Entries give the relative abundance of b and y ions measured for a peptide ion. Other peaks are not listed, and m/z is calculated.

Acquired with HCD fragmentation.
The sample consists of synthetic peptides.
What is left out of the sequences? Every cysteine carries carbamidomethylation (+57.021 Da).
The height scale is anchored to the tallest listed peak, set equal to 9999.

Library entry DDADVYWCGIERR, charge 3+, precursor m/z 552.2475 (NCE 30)
166.11/49 [y2++]; 175.12/957 [y1+];
231.06/5175 [b2+]; 302.10/1088 [b3+];
315.69/108 [y5++]; 331.22/1012 [y2+];
395.70/551 [y6++]; 417.13/1445 [b4+];
460.26/127 [y3+]; 488.74/2529 [y7++];
516.19/252 [b5+]; 570.27/8949 [y8++];
619.81/7865 [y9++]; 677.32/9936 [y10++];
712.84/9999 [y11++]; 770.35/1037 [y12++];
790.40/202 [y6+]; 976.48/114 [y7+]

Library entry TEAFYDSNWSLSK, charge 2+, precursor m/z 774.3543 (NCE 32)
147.11/640 [y1+]; 231.10/9999 [b2+];
234.14/1601 [y2+]; 302.13/6352 [b3+];
347.23/999 [y3+]; 434.26/2176 [y4+];
449.20/483 [b4+]; 550.26/64 [y9++];
612.27/71 [b5+]; 620.34/1561 [y5+];
734.38/339 [y6+]; 814.33/82 [b7+];
821.42/1256 [y7+]; 936.44/1910 [y8+];
1099.51/2751 [y9+]; 1246.57/1239 [y10+];
1317.61/1297 [y11+]

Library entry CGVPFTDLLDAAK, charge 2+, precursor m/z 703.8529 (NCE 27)
147.11/163 [y1+]; 218.06/3366 [b2+];
218.15/75 [y2+]; 289.19/170 [y3+];
317.13/9213 [b3+]; 404.21/241 [y4+];
414.18/114 [b4+]; 517.30/177 [y5+];
545.79/3413 [y10++]; 561.25/89 [b5+];
595.33/424 [y11++]; 630.38/260 [y6+];
662.30/35 [b6+]; 745.41/231 [y7+];
777.32/36 [b7+]; 846.46/710 [y8+];
993.53/482 [y9+]; 1003.49/18 [b9+];
1090.58/9999 [y10+]; 1189.65/165 [y11+];
1246.67/66 [y12+]

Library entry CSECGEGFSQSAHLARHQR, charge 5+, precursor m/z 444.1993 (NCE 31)
175.12/1581 [y1+]; 248.07/1060 [b2+];
334.19/335 [y5++]; 359.20/440 [y9+++];
377.11/1693 [b3+]; 390.73/1139 [y6++];
430.90/2820 [y11+++]; 440.24/320 [y3+];
459.26/1714 [y7++]; 479.92/422 [y12+++];
494.78/1730 [y8++]; 498.93/300 [y13+++];
537.14/302 [b4+]; 538.30/9921 [y9++];
594.16/749 [b5+]; 602.33/4426 [y10++];
645.84/9999 [y11++]; 719.38/982 [y12++];
747.89/293 [y13++]

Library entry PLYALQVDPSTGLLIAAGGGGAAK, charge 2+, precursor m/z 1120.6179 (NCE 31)
147.11/389 [y1+]; 211.14/4140 [b2+];
218.15/432 [y2+]; 346.21/639 [y4+];
374.21/4902 [b3+]; 403.23/760 [y5+];
445.24/8134 [b4+]; 460.25/898 [y6+];
517.27/2527 [y7+]; 558.33/4067 [b5+];
588.31/2612 [y8+]; 659.35/4589 [y9+];
686.39/4465 [b6+]; 772.43/1782 [y10+];
785.46/2729 [b7+]; 885.52/1086 [y11+];
900.48/3242 [b8+]; 1055.62/1244 [y13+];
1156.67/463 [y14+]; 1340.75/9999 [y16+];
1455.78/4460 [y17+]; 1554.85/2186 [y18+];
1682.91/1163 [y19+]

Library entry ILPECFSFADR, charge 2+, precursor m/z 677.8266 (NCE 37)
175.12/5717 [y1+]; 227.18/1115 [b2+];
290.15/565 [y2+]; 298.15/50 [y5++];
361.18/1140 [y3+]; 371.68/59 [y6++];
451.69/157 [y7++]; 508.25/1736 [y4+];
564.74/2025 [y9++]; 595.28/5122 [y5+];
742.35/4787 [y6+]; 902.38/9999 [y7+];
1031.43/6215 [y8+]; 1128.48/6772 [y9+];
1241.56/59 [y10+]

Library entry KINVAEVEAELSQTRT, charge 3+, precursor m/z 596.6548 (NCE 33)
120.07/288 [y1+]; 242.19/84 [b2+];
253.14/95 [y4++]; 263.67/116 [b5++];
276.17/687 [y2+]; 296.66/246 [y5++];
328.19/205 [b6++]; 353.20/286 [y6++];
356.23/205 [b3+]; 377.21/2085 [y3+];
377.73/293 [b7++]; 442.25/553 [b8++];
455.30/853 [b4+]; 477.77/321 [b9++];
505.27/2546 [y4+]; 526.33/860 [b5+];
542.29/178 [b10++]; 592.30/9999 [y5+];
655.38/3693 [b6+]; 705.39/5019 [y6+];
754.45/2900 [b7+]; 834.43/2359 [y7+];
834.95/211 [b15++]; 883.49/2695 [b8+];
905.47/2174 [y8+]; 954.53/1538 [b9+];
1034.51/544 [y9+]; 1083.57/2044 [b10+];
1196.65/90 [b11+]

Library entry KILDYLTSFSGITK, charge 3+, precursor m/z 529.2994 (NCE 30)
147.11/2780 [y1+]; 242.19/959 [b2+];
248.16/1942 [y2+]; 326.69/616 [y6++];
355.27/1099 [b3+]; 418.27/1084 [y4+];
470.30/2084 [b4+]; 505.30/6528 [y5+];
633.36/9999 [b5+]; 652.37/6201 [y6+];
739.40/9184 [y7+]; 746.44/5131 [b6+];
840.45/7704 [y8+]; 847.49/1123 [b7+];
934.52/763 [b8+]

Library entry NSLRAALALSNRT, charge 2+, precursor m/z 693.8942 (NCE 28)
120.07/486 [y1+]; 202.08/1683 [b2+];
276.17/359 [y2+]; 315.17/724 [b3+];
390.21/458 [y3+]; 399.24/434 [b8++];
471.27/2264 [b4+]; 477.24/1520 [y4+];
536.81/425 [y10++]; 542.30/516 [b5+];
590.33/1476 [y5+]; 593.36/816 [y11++];
613.34/929 [b6+]; 634.37/9999 [b12++];
636.87/719 [y12++]; 661.36/2983 [y6+];
726.43/1665 [b7+]; 774.45/1731 [y7+];
845.48/2080 [y8+]; 910.55/2375 [b9+];
916.52/3330 [y9+]; 997.58/770 [b10+];
1111.62/558 [b11+]

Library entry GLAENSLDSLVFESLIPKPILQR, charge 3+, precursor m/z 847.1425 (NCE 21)
171.11/2829 [b2+]; 175.12/104 [y1+];
242.15/3811 [b3+]; 371.19/3210 [b4+];
426.28/1034 [y7++]; 482.82/773 [y8++];
485.24/1543 [b5+]; 572.27/1374 [b6+];
626.40/272 [y5+]; 647.40/335 [y11++];
685.35/889 [b7+]; 720.93/1315 [y12++];
770.47/2026 [y13++]; 800.38/747 [b8+];
827.01/1202 [y14++]; 851.55/1471 [y7+];
870.52/2917 [y15++]; 887.41/192 [b9+];
928.04/9999 [y16++]; 984.58/6508 [y17++];
1000.49/274 [b10+]; 1028.10/6581 [y18++];
1085.12/7699 [y19++]; 1099.56/181 [b11+];
1149.64/3425 [y20++]; 1185.16/2052 [y21++]

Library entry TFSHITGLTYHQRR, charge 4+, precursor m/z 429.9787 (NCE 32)
175.12/1482 [y1+]; 298.67/195 [y4++];
380.20/823 [y5++]; 430.73/1355 [y6++];
459.28/572 [y3+]; 461.25/3010 [y11+++];
473.21/174 [b4+]; 487.27/207 [y7++];
490.26/1749 [y12+++]; 515.78/3181 [y8++];
539.29/620 [y13+++]; 566.30/9999 [y9++];
622.85/8925 [y10++]; 691.38/1219 [y11++];
734.89/420 [y12++]; 759.40/175 [y5+]